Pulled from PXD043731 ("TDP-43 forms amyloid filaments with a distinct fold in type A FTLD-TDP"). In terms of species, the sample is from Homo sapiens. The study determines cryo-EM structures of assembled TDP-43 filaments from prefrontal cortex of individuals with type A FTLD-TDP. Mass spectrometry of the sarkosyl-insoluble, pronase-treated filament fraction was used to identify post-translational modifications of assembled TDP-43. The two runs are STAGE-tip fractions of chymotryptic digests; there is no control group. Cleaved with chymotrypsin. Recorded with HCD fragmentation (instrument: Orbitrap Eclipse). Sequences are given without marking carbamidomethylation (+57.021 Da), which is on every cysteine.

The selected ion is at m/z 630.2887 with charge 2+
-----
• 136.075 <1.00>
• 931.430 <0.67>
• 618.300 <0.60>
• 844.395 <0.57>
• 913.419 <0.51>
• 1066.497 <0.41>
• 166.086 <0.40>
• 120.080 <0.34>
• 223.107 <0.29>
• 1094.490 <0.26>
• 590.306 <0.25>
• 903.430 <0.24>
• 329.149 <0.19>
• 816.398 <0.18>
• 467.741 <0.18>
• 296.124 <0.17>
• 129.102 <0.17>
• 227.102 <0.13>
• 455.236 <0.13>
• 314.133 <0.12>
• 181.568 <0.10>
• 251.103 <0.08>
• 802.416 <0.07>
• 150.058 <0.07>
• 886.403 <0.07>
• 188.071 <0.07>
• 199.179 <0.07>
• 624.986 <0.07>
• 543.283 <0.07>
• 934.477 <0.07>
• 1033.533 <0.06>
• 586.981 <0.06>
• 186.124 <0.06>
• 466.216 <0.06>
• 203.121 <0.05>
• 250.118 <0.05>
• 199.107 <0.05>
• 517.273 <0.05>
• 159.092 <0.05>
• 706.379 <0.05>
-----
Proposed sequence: RPSNYPESYF
Confidence: 99%
Alternative assignments: none close
PTMs: none
Precursor error: +0.8 ppm
Matched intensity: 82%
Backbone bonds with an ion: 5 of 9
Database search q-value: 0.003
Protein's organism: Homo sapiens
Measured neutral mass: 1258.563 Da
Stretches of unproven order: R1-N4, P6-E7
Explained peaks:
-----
• 136.075 <1.00> imm. Y
• 931.430 <0.67> b8
• 618.300 <0.60> b5
• 844.395 <0.57> b7
• 913.419 <0.51> b8-H2O
• 1066.497 <0.41> a9
• 166.086 <0.40> y1
• 120.080 <0.34> imm. F
• 223.107 <0.29> internal SY-CO
• 1094.490 <0.26> b9
• 590.306 <0.25> a5
• 903.430 <0.24> a8
• 329.149 <0.19> y2
• 816.398 <0.18> a7
• 467.741 <0.18> unassigned
• 296.124 <0.17> internal PES-H2O
• 129.102 <0.17> unassigned
• 227.102 <0.13> internal PE
• 455.236 <0.13> b4
• 314.133 <0.12> internal PES
• 181.568 <0.10> unassigned
• 251.103 <0.08> internal SY
• 802.416 <0.07> unassigned
• 150.058 <0.07> unassigned
• 886.403 <0.07> unassigned
• 188.071 <0.07> unassigned
• 199.179 <0.07> unassigned
• 624.986 <0.07> unassigned
• 543.283 <0.07> unassigned
• 934.477 <0.07> unassigned
• 1033.533 <0.06> unassigned
• 586.981 <0.06> unassigned
• 186.124 <0.06> unassigned
• 466.216 <0.06> b8++
• 203.121 <0.05> unassigned
• 250.118 <0.05> unassigned
• 199.107 <0.05> internal PE-CO
• 517.273 <0.05> unassigned
• 159.092 <0.05> unassigned
• 706.379 <0.05> unassigned
-----